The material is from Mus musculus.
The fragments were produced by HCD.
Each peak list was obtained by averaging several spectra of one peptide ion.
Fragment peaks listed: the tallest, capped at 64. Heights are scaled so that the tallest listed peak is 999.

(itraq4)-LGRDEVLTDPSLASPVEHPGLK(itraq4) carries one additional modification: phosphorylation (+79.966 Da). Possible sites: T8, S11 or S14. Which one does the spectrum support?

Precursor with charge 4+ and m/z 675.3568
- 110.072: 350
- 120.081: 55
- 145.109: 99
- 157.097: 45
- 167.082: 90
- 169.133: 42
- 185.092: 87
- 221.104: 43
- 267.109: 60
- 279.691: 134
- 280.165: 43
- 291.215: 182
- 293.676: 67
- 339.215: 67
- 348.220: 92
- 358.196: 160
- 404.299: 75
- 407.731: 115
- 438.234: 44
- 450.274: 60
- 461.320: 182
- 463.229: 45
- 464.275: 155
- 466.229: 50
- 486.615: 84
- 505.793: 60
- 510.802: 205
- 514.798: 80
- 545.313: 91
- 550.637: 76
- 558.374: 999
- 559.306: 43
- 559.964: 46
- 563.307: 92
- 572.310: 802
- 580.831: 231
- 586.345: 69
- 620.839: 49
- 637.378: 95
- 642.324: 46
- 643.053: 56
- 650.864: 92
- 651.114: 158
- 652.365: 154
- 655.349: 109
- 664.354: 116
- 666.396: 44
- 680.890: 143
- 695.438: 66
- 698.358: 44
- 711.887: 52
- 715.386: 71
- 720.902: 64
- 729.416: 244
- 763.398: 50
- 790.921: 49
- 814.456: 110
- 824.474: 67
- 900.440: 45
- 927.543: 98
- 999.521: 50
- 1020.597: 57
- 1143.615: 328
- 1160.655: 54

What is seen for b11++ at 664.354 and b12++ at 720.902 fits S14 and does not fit S11. A fit to b8++ at 514.798, b9++ at 572.310 and b11++ at 664.354 is obtained with S14 and not with T8. The peptide is (itraq4)-LGRDEVLTDPSLAS(ph)PVEHPGLK(itraq4), with the modification on S14.

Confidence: 99%
Ion assignments:
110.072 Imm-H
145.109 intact tag
157.097 int. PS-CO
167.082 int. PS-H2O
185.092 int. PS
267.109 int. EH
279.691 y4++
291.215 y1
293.676 b4++
348.220 y5++
358.196 b5++
404.299 y2
407.731 b6++
461.320 y3
463.229 int. PVEH
464.275 b7++
505.793 b8-H2O++
510.802 y8++
514.798 b8++
545.313 y9-H3PO4++
558.374 y4
563.307 b9-H2O++
572.310 b9++
580.831 y10-H3PO4++
586.345 b4
620.839 b10++
637.378 y11-H3PO4++
650.864 parent-H3PO4++++
651.114 parent-H3PO4++++ 13C
655.349 b11-H2O++
664.354 b11++
680.890 y12-H3PO4++
695.438 y5
698.358 b5-NH3
711.887 b12-H2O++
715.386 b5
720.902 b12++
729.416 y13-H3PO4++
790.921 b14-H3PO4++
814.456 b6
824.474 y6
927.543 b7
1020.597 y8
1143.615 b9
1160.655 y10-H3PO4